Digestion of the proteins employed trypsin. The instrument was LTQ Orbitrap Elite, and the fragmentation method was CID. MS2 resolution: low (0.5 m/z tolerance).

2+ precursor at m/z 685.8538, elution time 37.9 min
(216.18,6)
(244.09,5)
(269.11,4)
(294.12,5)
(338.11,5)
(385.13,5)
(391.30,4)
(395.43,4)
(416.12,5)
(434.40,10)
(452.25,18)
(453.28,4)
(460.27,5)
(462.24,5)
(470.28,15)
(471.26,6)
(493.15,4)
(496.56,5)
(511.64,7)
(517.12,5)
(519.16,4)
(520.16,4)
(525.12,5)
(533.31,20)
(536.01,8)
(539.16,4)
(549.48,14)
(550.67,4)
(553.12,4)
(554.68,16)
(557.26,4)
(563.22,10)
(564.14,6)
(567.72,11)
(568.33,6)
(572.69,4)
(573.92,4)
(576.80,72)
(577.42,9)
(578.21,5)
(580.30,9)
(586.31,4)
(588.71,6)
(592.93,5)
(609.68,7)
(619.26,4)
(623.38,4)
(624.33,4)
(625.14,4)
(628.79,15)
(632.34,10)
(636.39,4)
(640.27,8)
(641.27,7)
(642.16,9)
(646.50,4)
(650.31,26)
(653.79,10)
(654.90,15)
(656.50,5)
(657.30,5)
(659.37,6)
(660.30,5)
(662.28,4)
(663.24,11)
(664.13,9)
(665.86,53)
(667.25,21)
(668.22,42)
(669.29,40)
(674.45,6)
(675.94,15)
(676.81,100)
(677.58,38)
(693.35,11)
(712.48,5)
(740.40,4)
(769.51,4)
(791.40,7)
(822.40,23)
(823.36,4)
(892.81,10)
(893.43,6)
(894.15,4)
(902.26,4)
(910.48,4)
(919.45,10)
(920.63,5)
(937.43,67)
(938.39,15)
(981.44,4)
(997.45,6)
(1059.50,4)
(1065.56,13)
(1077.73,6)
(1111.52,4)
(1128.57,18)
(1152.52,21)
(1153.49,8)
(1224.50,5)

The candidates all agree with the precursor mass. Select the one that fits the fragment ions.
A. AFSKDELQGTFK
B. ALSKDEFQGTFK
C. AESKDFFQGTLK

A (AFSKDELQGTFK). Compare the matched b and y ions: 20 for A, 12 for B and 6 for C.

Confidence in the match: 0.99
Fragment annotation: 294.12 y2 | 416.12 b4-H2O | 452.25 y4 | 453.28 y4 13C | 533.31 y9^2 | 563.22 y5-NH3 | 567.72 y10-H2O^2 | 576.80 y10^2 | 580.30 y5 | 650.31 y11^2 or a6 | 676.81 precursor-H2O^2 | 693.35 y6 | 791.40 b7 | 822.40 y7 | 823.36 y7 13C | 919.45 b8 | 920.63 b8 13C | 937.43 y8 | 938.39 y8 13C | 1059.50 b10-H2O | 1065.56 y9 | 1152.52 y10 | 1153.49 y10 13C | 1224.50 b11